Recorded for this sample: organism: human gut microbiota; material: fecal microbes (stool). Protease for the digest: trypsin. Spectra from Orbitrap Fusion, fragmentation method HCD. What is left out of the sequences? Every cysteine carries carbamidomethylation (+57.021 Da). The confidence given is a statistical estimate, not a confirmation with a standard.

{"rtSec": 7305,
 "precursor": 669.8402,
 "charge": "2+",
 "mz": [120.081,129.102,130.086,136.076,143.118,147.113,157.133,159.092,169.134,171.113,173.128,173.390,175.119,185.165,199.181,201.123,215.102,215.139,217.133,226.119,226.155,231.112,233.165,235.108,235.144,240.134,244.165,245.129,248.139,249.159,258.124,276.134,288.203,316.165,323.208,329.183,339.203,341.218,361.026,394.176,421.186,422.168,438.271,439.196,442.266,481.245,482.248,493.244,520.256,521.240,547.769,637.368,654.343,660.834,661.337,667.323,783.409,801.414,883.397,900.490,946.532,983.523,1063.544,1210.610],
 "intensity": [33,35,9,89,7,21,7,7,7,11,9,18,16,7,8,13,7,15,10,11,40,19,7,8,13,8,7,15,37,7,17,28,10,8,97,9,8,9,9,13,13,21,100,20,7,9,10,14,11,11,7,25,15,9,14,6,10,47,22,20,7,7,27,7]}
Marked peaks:
mz,ion
244.165,y2 +KP
341.218,y3 +P
438.271,y4 +P
654.343,y6 +SE
801.414,y7 +F
900.490,y8 +V
1063.544,y9 +Y
1210.610,y10 +F
276.134,b2 +QF
439.196,b3 +Y
226.155,y2-H2O
323.208,y3-H2O
783.409,y7-H2O
258.124,b2-H2O
421.186,b3-H2O
422.168,b3-NH3
520.256,b4-H2O
521.240,b4-NH3
667.323,b5-H2O
883.397,b7-H2O
248.139,a2
660.834,p-H2O++
235.108,int FS
120.081,imm. F
136.076,imm. Y
661.337,p-H2O++ iso1
Candidate: QFYVFSEPPKP (99%)
Modifications: none; Chemical formula: C66H91N13O17; Theoretical neutral mass: 1337.6656 Da; Share of listed intensity explained: 62%; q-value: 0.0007; Termini: one end was not made by the enzyme; Residues the ladder does not order: S6-E7, K10-P11